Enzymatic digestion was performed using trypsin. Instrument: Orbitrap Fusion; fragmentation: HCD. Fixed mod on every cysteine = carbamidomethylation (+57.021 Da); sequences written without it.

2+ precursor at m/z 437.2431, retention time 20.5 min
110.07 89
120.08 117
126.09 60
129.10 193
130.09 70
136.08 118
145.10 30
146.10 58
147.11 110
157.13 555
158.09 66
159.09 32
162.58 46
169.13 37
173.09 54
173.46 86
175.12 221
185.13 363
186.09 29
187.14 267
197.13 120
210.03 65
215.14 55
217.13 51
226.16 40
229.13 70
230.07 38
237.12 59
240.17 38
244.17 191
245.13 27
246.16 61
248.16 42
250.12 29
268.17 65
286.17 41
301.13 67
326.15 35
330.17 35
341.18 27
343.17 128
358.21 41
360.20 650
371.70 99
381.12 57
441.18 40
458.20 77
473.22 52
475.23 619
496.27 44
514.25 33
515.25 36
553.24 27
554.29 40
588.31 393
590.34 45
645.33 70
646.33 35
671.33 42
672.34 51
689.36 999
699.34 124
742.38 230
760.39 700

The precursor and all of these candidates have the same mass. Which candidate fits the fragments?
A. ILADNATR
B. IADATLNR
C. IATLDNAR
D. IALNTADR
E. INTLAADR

C
Matched b and y ions per candidate: 2 for A, 4 for B, 9 for C, 4 for D and 2 for E.

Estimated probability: 0.99
Annotated peaks: 145.10 internal-AT-CO | 157.13 a2+ | 158.09 y1-NH3+ | 173.09 internal-AT | 175.12 y1+ | 185.13 b2+ | 187.14 internal-TL-CO | 197.13 internal-TL-H2O | 215.14 internal-TL | 229.13 y2-NH3+ | 246.16 y2+ | 268.17 b3-H2O+ | 286.17 b3+ | 330.17 internal-TLD | 343.17 y3-NH3+ | 360.20 y3+ | 371.70 y7-H2O++ | 458.20 y4-NH3+ | 475.23 y4+ | 496.27 b5-H2O+ | 588.31 y5+ | 689.36 y6+ | 742.38 y7-H2O+ | 760.39 y7+